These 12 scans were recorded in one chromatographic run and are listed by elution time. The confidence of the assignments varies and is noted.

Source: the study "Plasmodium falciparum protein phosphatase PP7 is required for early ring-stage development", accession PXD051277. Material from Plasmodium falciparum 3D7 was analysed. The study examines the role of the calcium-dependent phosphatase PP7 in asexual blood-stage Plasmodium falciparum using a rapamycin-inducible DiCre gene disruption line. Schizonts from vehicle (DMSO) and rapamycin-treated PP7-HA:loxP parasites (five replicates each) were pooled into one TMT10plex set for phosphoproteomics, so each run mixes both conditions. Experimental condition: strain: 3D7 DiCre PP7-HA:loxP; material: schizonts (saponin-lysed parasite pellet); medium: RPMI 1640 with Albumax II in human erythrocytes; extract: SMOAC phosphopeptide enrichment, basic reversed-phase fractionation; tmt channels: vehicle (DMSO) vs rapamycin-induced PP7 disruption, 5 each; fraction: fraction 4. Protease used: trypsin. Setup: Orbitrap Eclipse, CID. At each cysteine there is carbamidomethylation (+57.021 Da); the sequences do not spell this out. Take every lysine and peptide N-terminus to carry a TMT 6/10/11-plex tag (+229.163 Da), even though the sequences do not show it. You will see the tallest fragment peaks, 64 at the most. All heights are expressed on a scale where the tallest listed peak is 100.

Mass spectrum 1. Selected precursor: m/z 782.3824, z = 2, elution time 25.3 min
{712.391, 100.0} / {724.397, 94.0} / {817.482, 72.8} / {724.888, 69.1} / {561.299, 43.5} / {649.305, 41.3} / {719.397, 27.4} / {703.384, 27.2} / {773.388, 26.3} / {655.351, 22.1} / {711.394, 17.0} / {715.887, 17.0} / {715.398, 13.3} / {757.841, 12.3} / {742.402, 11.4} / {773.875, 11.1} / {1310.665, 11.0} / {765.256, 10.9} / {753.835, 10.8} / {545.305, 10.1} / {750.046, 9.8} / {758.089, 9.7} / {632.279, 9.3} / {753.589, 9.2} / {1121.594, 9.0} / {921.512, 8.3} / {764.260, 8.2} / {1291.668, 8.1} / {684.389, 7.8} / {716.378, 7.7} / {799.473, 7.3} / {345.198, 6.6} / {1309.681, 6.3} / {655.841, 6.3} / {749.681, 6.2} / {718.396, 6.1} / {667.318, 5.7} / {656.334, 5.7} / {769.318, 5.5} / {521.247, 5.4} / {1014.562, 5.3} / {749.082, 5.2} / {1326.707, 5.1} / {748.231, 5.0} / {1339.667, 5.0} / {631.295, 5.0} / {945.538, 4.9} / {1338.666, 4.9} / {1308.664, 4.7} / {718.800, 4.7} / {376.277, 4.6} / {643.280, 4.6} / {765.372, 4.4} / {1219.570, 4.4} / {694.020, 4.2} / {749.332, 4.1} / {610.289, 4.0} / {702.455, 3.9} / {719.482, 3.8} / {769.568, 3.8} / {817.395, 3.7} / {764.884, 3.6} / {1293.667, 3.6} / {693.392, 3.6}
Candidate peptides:
* DKDQS(+79.97)YNR (confidence 0.99)
Calculated monoisotopic mass: 1562.7496 Da; Cleavages seen: 4 of 7; Precursor neutral mass: 1562.750 Da; Order not fixed by the main ion series: S5-R8
Annotation:
ion	m/z
y7+	1219.570
y7++	610.289
b1+	345.198
b2+	702.455
b3+	817.482
b4+	945.538
y4-H3PO4+	521.247
y5-H3PO4+	649.305
y7-H3PO4+	1121.594
y7-H3PO4++	561.299
b3-H2O+	799.473
b5-H3PO4+	1014.562
b7-H3PO4+	1291.668
precursor-NH3++	773.875

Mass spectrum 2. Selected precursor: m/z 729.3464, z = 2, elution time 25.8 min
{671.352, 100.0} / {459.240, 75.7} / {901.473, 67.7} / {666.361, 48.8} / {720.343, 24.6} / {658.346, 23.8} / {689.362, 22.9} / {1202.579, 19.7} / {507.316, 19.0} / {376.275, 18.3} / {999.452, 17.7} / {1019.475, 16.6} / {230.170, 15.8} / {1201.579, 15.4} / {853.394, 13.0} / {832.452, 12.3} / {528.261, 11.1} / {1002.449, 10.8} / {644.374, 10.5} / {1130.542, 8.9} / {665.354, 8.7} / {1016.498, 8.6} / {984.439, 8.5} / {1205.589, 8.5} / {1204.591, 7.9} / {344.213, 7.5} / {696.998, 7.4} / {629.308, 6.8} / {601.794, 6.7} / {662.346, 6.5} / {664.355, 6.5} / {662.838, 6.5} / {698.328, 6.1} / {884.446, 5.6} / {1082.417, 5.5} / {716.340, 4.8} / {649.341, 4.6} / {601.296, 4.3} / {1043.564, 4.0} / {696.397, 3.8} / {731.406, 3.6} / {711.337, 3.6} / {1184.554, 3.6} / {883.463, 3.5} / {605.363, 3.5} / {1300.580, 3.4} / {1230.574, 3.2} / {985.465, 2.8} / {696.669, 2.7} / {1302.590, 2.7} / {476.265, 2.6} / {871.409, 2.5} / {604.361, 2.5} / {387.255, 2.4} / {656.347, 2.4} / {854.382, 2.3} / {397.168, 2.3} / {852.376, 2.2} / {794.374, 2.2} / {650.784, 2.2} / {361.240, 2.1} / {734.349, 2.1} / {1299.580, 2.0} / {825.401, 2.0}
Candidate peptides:
* NDS(+79.97)TSHMK (confidence 0.98)
Calculated monoisotopic mass: 1456.6787 Da; Cleavages seen: 7 of 7; Precursor neutral mass: 1456.678 Da; Order not fixed by the main ion series: none
Annotation:
ion	m/z
y1+	376.275
y2+	507.316
y3+	644.374
y4+	731.406
y5+	832.452
y6+	999.452
b1+	344.213
b2+	459.240
b7+	1082.417
y6-H3PO4+	901.473
y7-H3PO4+	1016.498
b3-H3PO4+	528.261
b4-H3PO4+	629.308
b5-H3PO4+	716.340
b6-H3PO4+	853.394
b7-H3PO4+	984.439
precursor-H2O++	720.343
cleaved tag	230.170

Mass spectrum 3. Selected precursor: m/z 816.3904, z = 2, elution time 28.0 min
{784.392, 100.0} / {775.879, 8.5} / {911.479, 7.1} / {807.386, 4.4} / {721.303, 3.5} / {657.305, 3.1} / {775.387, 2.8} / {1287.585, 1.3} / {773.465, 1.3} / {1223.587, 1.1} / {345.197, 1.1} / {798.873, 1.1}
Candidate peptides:
* DNM(+15.99)DNNGSYK (confidence 0.60)
Precursor neutral mass: 1630.766 Da
Annotation:
ion	m/z
y6+	911.479
y9+	1287.585
b1+	345.197
b4+	721.303
y9-CH4SO+	1223.587
b4-CH4SO+	657.305
precursor-CH4SO++	784.392
precursor-H2O++	807.386

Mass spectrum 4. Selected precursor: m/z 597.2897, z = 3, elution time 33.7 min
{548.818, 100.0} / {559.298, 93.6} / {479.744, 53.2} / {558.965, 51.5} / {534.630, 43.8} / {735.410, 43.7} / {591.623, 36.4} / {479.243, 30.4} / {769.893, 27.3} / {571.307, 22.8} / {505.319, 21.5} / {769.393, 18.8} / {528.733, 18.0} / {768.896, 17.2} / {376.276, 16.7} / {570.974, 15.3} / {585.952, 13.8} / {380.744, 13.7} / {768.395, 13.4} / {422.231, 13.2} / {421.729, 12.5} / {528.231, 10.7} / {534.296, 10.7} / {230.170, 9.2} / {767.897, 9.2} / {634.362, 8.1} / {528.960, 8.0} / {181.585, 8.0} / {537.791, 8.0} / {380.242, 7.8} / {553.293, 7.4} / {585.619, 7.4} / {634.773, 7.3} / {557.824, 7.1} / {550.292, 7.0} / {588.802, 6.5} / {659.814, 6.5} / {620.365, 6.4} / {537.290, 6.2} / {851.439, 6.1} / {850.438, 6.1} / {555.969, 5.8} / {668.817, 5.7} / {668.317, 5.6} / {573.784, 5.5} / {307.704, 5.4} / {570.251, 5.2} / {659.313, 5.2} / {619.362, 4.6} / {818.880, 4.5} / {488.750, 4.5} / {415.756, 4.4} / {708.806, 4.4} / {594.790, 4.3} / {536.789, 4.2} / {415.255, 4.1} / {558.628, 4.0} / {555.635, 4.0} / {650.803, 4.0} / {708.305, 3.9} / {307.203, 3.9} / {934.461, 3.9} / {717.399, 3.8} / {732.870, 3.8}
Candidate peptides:
* NLRCS(+79.97)DTEEK (confidence 0.99)
Calculated monoisotopic mass: 1788.8483 Da; Cleavages seen: 6 of 9; Precursor neutral mass: 1788.847 Da; Order not fixed by the main ion series: N1-R3, C4-S5
Annotation:
ion	m/z
y1+	376.276
y2+	505.319
y3+	634.362
y4+	735.410
y5+	850.438
b3++	307.203
b6++	528.231
y4-H2O+	717.399
b5-H3PO4++	421.729
b6-H3PO4++	479.243
cleaved tag	230.170
b5-H3PO4++ isotope	422.231
y5+ isotope	851.439

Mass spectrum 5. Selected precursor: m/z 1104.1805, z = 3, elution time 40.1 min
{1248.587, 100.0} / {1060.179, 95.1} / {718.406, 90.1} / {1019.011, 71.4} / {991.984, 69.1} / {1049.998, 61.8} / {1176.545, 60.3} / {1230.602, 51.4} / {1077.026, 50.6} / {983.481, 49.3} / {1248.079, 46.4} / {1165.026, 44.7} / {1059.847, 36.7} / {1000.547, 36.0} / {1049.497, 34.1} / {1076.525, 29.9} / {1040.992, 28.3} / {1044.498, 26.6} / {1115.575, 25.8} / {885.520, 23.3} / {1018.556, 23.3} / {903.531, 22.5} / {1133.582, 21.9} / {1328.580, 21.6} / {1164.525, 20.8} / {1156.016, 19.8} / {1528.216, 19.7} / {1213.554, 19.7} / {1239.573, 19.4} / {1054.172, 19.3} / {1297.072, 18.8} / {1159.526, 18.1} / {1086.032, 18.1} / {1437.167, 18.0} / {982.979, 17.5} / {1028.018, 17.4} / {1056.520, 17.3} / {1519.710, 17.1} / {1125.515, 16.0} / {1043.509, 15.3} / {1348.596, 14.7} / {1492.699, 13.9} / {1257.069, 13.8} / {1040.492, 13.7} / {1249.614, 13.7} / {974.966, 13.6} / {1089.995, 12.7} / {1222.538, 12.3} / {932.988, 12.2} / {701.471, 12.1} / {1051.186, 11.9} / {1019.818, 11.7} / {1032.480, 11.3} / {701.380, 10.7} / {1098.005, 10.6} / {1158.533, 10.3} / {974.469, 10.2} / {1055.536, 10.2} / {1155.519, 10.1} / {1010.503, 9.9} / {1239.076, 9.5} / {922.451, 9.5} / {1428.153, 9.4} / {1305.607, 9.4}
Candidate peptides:
* NKS(+79.97)DDDDNYKGDDNNDNNNK (confidence 0.99)
Calculated monoisotopic mass: 3309.5194 Da; Cleavages seen: 8 of 19; Precursor neutral mass: 3309.520 Da; Order not fixed by the main ion series: N1-K2, S3-D4, N8-K10, G11-D12, N14-D16, N17-K20
Annotation:
ion	m/z
y4+	718.406
y8+	1176.545
y10+	1348.596
y13++	991.984
y14++	1049.497
y16++	1164.525
b2+	701.471
b6+	1213.554
b7+	1328.580
b13++	1125.515
b16++	1297.072
y4-NH3+	701.380
y7-H2O+	1043.509
y7-NH3+	1044.498
y8-H2O+	1158.533
y8-NH3+	1159.526
y13-H2O++	982.979
y14-H2O++	1040.492
y14-NH3++	1040.992
y15-H2O++	1098.005
y16-H2O++	1155.519
y16-NH3++	1156.016
b4-H3PO4+	885.520
b5-H3PO4+	1000.547
b6-H3PO4+	1115.575
b7-H3PO4+	1230.602
b10-H3PO4++	932.988
b12-H3PO4++	1019.011
b13-H3PO4++	1076.525
b16-H3PO4++	1248.079
y14++ isotope	1049.998
b13-H3PO4++ isotope	1077.026
y16++ isotope	1165.026
b16-H3PO4++ isotope	1248.587

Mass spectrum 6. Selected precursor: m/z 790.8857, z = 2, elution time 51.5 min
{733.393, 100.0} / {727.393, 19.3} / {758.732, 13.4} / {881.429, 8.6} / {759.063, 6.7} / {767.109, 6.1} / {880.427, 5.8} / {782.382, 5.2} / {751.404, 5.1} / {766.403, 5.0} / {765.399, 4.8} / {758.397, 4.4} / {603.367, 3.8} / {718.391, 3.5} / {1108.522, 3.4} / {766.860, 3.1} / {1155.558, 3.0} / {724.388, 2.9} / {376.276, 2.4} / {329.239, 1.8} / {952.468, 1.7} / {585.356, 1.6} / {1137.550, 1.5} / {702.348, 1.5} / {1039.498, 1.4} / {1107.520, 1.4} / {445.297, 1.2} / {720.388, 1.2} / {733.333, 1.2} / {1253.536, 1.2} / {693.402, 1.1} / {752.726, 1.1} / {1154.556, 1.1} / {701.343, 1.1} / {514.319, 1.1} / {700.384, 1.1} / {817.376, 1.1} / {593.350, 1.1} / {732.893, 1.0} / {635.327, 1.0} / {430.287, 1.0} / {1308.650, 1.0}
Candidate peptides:
* VTYGDDASS(+79.97)K (confidence 0.65)
* VTYGDDAS(+79.97)SK (confidence 0.25)
Precursor neutral mass: 1579.757 Da
Annotation for the leading candidate:
ion	m/z
y1+	376.276
y4+	701.343
b1+	329.239
b2+	430.287
b3+	593.350
b5+	765.399
b6+	880.427
y2-H3PO4+	445.297
y4-H3PO4+	603.367
y5-H3PO4+	718.391
y9-H3PO4+	1154.556
b9-H3PO4+	1107.520

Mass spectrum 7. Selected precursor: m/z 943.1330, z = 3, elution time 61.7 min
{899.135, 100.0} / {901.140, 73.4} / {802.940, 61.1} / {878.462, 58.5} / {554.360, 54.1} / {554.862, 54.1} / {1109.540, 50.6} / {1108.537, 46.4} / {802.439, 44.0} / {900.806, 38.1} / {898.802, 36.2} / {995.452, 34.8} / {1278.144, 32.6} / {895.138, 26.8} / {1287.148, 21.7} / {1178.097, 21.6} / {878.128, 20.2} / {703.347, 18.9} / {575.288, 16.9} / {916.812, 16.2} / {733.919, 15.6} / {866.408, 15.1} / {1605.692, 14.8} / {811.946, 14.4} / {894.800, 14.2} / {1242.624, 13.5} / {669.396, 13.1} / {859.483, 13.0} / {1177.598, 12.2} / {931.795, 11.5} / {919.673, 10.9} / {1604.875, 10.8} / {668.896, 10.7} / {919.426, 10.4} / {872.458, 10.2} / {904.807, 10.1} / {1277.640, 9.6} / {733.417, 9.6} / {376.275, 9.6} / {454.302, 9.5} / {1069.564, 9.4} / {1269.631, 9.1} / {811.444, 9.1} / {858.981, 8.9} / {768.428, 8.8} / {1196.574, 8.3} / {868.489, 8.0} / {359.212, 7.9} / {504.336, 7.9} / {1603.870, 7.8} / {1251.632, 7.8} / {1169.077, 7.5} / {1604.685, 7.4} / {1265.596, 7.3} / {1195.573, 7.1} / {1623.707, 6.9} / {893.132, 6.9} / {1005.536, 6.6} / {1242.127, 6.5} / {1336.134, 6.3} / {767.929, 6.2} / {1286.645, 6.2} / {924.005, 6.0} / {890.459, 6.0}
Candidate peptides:
* ESEQYEISS(+79.97)ENDTVSSKK (confidence 0.98)
Calculated monoisotopic mass: 2826.3781 Da; Cleavages seen: 12 of 17; Precursor neutral mass: 2826.377 Da; Order not fixed by the main ion series: S2-E3, N11-D12, T13-V14, S15-K17
Annotation:
ion	m/z
y1+	376.275
y4++	454.302
y6++	554.360
y8++	668.896
y9++	733.417
b1+	359.212
b3+	575.288
b4+	703.347
b5+	866.408
b6+	995.452
b7+	1108.537
b8+	1195.573
y10-H3PO4++	767.929
y11-H3PO4++	811.444
y6++ isotope	554.862
y8++ isotope	669.396
y9++ isotope	733.919
y10-H3PO4++ isotope	768.428
y11-H3PO4++ isotope	811.946
b7+ isotope	1109.540
b8+ isotope	1196.574

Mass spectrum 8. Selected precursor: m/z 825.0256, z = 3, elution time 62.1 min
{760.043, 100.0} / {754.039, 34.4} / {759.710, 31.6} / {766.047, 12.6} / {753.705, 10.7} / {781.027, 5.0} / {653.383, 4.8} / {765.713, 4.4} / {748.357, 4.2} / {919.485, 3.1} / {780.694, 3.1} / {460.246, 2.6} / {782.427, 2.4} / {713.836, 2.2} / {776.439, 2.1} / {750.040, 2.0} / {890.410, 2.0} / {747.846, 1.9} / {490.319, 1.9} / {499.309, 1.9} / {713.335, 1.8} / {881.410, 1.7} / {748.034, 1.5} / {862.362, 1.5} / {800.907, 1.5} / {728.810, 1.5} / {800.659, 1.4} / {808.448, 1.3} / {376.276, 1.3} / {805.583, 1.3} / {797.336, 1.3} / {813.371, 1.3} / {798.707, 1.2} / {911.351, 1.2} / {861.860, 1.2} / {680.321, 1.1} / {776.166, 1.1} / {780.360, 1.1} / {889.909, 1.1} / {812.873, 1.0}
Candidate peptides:
* ISS(+79.97)FHS(+79.97)NNYDHEYNK (confidence 0.60)
* IS(+79.97)SFHS(+79.97)NNYDHEYNK (confidence 0.30)
Precursor neutral mass: 2472.055 Da
Annotation for the leading candidate:
ion	m/z
y1+	376.276
y2+	490.319
y3+	653.383
y4+	782.427
y5+	919.485
y5++	460.246
y9++	713.335
b5+	881.410
y10-H3PO4++	747.846
y12-H3PO4++	889.909
b3-H3PO4+	499.309
b10-H3PO4++	728.810
b11-H3PO4++	797.336
b12-H3PO4++	861.860
y9++ isotope	713.836
b12-H3PO4++ isotope	862.362
y12-H3PO4++ isotope	890.410

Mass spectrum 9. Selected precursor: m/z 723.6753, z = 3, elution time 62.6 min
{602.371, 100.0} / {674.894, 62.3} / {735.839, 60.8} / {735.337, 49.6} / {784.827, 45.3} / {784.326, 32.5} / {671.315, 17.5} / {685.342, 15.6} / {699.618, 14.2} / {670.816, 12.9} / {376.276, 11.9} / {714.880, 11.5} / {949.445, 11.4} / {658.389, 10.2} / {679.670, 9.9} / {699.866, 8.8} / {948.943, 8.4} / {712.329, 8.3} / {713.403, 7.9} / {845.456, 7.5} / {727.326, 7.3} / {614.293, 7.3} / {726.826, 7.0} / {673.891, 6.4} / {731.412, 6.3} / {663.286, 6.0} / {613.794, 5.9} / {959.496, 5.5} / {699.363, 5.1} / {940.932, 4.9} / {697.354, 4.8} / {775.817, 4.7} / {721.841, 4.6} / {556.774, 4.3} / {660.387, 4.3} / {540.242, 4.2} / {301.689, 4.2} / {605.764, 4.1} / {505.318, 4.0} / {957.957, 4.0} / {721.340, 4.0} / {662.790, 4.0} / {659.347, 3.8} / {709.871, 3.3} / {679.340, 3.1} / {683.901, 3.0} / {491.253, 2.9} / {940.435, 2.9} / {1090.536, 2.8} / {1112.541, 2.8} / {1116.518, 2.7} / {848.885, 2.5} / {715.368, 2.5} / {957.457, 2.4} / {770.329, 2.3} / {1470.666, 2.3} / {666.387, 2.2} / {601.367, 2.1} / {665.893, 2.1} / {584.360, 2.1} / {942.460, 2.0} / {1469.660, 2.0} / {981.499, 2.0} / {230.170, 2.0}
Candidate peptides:
* S(+79.97)RESYFMNNEPEK (confidence 0.99)
Calculated monoisotopic mass: 2168.0015 Da; Cleavages seen: 7 of 12; Precursor neutral mass: 2168.004 Da; Order not fixed by the main ion series: S1-F6
Annotation:
ion	m/z
y1+	376.276
y2+	505.318
y3+	602.371
y3++	301.689
y4+	731.412
y5+	845.456
y6+	959.496
y7+	1090.536
b6++	540.242
b7++	605.764
b10++	784.326
y3-H2O+	584.360
y4-H2O+	713.403
y10-NH3+	1470.666
y10-NH3++	735.839
b6-H3PO4+	981.499
b6-H3PO4++	491.253
b7-H3PO4+	1112.541
b7-H3PO4++	556.774
b8-H3PO4++	613.794
b9-H3PO4++	670.816
b10-H3PO4+	1469.660
b10-H3PO4++	735.337
b10-NH3++	775.817
cleaved tag	230.170
b8-H3PO4++ isotope	614.293
b9-H3PO4++ isotope	671.315
b10++ isotope	784.827

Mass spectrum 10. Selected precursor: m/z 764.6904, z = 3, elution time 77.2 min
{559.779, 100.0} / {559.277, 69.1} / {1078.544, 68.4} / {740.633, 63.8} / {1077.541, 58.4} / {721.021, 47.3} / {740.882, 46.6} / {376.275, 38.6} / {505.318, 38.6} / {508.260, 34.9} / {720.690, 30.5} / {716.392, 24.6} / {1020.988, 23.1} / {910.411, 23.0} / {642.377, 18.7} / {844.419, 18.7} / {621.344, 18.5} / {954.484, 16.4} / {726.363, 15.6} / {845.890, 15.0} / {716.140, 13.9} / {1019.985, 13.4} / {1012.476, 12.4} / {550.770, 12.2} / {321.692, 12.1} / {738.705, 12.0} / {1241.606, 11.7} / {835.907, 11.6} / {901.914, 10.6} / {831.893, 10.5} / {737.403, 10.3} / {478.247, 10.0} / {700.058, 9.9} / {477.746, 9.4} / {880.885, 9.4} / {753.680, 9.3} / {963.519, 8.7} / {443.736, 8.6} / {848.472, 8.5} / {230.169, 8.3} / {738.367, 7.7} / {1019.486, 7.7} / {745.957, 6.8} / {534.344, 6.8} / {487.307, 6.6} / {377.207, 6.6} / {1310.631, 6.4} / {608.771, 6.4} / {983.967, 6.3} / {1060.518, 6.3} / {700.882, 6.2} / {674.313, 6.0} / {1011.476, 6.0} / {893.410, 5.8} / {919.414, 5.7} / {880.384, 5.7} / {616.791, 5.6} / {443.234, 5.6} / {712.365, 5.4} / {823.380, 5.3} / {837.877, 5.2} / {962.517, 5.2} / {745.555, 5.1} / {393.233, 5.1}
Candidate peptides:
* YDILNNDYS(+79.97)NEHEK (confidence 0.99)
Calculated monoisotopic mass: 2291.0513 Da; Cleavages seen: 10 of 13; Precursor neutral mass: 2291.049 Da; Order not fixed by the main ion series: L4-N5, Y8-S9, N10-E11
Annotation:
ion	m/z
y1+	376.275
y2+	505.318
y3+	642.377
y3++	321.692
y5++	443.234
b1+	393.233
b2+	508.260
b3+	621.344
b5+	848.472
b6+	962.517
b7+	1077.541
y2-H2O+	487.307
y4-H2O++	377.207
y6-H3PO4+	954.484
y6-H3PO4++	477.746
y7-H3PO4++	559.277
y8-H3PO4++	616.791
b7-NH3+	1060.518
cleaved tag	230.169
y6-H3PO4++ isotope	478.247
b7+ isotope	1078.544

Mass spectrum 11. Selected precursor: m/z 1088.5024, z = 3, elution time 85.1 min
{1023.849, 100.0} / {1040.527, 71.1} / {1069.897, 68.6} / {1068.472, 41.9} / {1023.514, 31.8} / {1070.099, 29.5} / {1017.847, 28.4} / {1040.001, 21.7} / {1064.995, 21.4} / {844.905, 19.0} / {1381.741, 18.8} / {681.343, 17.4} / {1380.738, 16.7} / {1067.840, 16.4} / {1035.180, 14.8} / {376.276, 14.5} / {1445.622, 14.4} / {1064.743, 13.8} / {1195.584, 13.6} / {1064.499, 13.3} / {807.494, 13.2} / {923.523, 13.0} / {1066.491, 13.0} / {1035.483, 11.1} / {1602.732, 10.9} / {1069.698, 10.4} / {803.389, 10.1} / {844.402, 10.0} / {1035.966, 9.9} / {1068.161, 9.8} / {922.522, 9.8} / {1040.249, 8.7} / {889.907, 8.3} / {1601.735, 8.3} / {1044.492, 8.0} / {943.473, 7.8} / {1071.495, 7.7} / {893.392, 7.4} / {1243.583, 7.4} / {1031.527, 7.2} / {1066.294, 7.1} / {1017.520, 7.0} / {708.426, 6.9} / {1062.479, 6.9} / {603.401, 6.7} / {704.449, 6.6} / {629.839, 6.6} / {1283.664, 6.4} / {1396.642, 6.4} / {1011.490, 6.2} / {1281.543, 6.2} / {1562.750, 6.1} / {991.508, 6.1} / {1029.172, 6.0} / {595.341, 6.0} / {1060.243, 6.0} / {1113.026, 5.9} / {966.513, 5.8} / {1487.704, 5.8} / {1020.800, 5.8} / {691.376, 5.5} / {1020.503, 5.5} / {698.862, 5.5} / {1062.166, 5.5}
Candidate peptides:
* HDIIVDNM(+15.99)VNS(+79.97)VDYQNDM(+15.99)DTNIK (confidence 0.85)
Calculated monoisotopic mass: 3262.4929 Da; Cleavages seen: 11 of 22; Precursor neutral mass: 3262.485 Da; Order not fixed by the main ion series: H1-I3, N7-N10, S11-V12, D13-Q15, N16-D17, M18-D19, N21-I22
Annotation:
ion	m/z
y1+	376.276
y3+	603.401
y4+	704.449
y6+	966.513
y8+	1195.584
y11+	1601.735
b3+	595.341
b4+	708.426
b5+	807.494
b6+	922.522
b10++	698.862
y11+ isotope	1602.732

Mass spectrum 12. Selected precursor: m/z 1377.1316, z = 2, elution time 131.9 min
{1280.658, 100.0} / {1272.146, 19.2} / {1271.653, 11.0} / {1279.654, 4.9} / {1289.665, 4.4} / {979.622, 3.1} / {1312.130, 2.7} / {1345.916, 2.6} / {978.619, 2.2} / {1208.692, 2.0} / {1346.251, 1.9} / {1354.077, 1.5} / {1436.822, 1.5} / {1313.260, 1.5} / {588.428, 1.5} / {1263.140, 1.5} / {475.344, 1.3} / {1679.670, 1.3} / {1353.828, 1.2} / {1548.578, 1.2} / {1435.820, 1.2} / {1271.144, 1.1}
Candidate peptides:
* GNYYS(+79.97)S(+79.97)EENINDNYIIVK (confidence 0.35)
* GNYY(+79.97)S(+79.97)SEENINDNYIIVK (confidence 0.05)
* GNY(+79.97)YS(+79.97)SEENINDNYIIVK (confidence 0.05)
* GNYY(+79.97)SS(+79.97)EENINDNYIIVK (confidence 0.05)
Precursor neutral mass: 2752.249 Da
Annotation for the leading candidate:
ion	m/z
y2+	475.344
y3+	588.428
y6+	978.619